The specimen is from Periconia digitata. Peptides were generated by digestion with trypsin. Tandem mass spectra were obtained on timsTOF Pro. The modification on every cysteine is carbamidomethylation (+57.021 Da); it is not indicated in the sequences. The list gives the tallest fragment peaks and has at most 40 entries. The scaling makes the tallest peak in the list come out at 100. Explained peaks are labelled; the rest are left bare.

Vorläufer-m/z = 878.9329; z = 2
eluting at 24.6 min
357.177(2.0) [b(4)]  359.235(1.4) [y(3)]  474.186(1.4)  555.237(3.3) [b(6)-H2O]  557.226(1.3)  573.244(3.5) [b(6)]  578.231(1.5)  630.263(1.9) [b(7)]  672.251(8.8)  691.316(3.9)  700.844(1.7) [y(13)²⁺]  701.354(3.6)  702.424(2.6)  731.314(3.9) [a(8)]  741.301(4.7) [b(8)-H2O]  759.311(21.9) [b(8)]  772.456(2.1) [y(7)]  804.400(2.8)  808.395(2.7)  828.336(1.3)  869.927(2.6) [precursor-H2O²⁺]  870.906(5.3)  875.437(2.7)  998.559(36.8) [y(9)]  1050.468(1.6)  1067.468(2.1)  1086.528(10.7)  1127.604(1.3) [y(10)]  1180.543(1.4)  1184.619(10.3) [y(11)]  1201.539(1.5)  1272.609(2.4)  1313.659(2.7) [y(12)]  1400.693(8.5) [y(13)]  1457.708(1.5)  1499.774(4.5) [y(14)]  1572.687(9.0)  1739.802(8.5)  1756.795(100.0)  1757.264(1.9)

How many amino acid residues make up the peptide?
17 amino acid residues.

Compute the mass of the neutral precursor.
By the relation M = (m/z − 1.00728) × 2, M is 1755.851 Da.

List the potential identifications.
AADVSEGEPEAQTLAIR
Posterior probability: 99%

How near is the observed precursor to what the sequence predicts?
Theory gives m/z 878.9392; the error is then -7.2 ppm.